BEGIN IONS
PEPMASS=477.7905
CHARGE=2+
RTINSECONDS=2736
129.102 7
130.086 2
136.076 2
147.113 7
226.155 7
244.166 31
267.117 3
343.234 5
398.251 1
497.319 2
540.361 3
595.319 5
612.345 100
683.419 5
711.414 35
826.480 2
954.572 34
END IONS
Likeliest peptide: RGIAVDVPK - 0.99
Mods: none; Chemical formula: C42H75N13O12; Monoisotopic mass: 953.5658 Da; Error: +0.7 ppm; Share of listed intensity explained: 96%; Bonds covered: 5 of 8; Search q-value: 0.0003; Measured neutral mass: 953.566 Da; Order not shown by the fragments: R1-A4
Annotation:
612.345  b6
711.414  b7
954.572  p
244.166  y2
129.102  y1-H2O
226.155  y2-H2O
147.113  y1
683.419  a7
343.234  y3
595.319  b6-NH3
497.319  b5
130.086  y1-NH3
398.251  b4

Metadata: Proteolysis: trypsin. These spectra were measured on Orbitrap Exploris 480.